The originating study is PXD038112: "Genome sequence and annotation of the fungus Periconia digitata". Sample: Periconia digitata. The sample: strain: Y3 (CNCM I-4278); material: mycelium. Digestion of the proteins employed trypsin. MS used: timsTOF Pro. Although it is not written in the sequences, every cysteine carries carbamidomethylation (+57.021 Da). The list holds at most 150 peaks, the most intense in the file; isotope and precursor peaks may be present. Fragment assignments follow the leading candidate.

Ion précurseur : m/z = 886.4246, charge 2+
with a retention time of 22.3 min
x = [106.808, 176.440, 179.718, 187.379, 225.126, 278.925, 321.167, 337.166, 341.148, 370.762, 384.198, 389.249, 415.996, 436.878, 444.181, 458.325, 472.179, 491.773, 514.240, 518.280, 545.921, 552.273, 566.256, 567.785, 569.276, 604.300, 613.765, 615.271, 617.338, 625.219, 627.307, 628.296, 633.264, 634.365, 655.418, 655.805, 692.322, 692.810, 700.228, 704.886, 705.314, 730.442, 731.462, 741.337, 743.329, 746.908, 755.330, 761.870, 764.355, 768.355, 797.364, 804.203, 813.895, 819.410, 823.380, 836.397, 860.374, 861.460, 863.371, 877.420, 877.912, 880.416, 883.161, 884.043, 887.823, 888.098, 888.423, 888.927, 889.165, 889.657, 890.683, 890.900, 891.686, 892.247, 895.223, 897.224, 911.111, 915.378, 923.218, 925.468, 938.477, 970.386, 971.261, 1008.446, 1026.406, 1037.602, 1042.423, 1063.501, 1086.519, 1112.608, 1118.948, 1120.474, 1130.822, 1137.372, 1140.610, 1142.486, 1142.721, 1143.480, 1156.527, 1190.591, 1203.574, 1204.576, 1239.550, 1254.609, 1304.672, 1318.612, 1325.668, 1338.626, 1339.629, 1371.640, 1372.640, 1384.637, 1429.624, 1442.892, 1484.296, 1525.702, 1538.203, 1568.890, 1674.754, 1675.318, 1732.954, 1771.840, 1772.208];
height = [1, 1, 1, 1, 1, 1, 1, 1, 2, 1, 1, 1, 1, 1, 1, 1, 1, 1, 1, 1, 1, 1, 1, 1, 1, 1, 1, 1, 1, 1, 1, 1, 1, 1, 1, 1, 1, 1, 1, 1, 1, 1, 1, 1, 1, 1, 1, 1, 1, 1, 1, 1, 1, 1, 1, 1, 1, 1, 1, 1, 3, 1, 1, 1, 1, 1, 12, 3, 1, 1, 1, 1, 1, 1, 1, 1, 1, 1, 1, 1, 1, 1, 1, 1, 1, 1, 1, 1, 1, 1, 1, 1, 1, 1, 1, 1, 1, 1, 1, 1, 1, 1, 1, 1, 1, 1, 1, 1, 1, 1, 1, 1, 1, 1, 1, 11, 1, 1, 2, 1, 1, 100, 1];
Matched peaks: [(518.280, "y4"), (730.442, "y6 +IV"), (1203.574, "y11"), (1525.702, "y14 +HAN"), (384.198, "b3 +FVH"), (569.276, "b5 +AN"), (741.337, "b7 +GD"), (1042.423, "b10 +GDE"), (692.322, "b13++ +IVE"), (1371.640, "y13-NH3"), (877.420, "parent-H2O++"), (877.912, "parent-NH3++"), (1771.840, "parent"), (1204.576, "y11 isotope"), (1372.640, "y13-NH3 isotope")]
Rank 1: FVHANGDGDEIVEIEK
Posterior probability: 60%
Precursor neutral mass: 1770.835 Da